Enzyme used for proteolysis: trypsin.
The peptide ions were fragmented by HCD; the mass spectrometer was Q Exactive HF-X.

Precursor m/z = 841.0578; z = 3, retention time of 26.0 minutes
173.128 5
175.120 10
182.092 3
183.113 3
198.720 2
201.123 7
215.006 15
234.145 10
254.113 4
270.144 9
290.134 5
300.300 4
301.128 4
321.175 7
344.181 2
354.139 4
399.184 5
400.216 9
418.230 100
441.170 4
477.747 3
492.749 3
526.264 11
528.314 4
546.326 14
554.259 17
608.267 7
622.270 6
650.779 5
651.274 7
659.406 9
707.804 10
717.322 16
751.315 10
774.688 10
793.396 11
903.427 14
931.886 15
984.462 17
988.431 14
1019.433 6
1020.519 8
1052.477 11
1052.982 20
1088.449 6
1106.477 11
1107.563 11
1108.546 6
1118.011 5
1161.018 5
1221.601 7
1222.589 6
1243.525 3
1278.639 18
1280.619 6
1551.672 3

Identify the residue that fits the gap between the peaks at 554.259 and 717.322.
The peaks are 163.063 apart, matching tyrosine (Y) with residue mass 163.063.

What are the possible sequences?
LSSEHYSSQSHGNSMTELKPSSK 99%

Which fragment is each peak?
a2	173.128
b2-H2O	183.113
b2	201.123
y2	234.145
b3-H2O	270.144
int. HY	301.128
y3	321.175
int. TEL	344.181
int. SEH	354.139
b4-H2O	399.184
y4-H2O	400.216
y4	418.230
int. SSEH	441.170
a5	526.264
y5-H2O	528.314
y5	546.326
b5	554.259
b11 2+	622.270
b12 2+	650.779
y6	659.406
b13 2+	707.804
b6	717.322
b14 2+	751.315
b17 2+	931.886
y18 2+	984.462
b18 2+	988.431
b9	1019.433
y9	1020.519
b19 2+	1052.477
y19 2+	1052.982
b10-H2O	1088.449
b10	1106.477
y10	1107.563
y21 2+	1161.018
y11	1221.601
b11	1243.525
y12	1278.639

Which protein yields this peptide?
AF4/FMR2 family member 4 (Aff4, Q9ESC8), residues 265 to 287.

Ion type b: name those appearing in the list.
b2, b5, b6, b9, b10, b11, b12, b13, b14, b17, b18 and b19.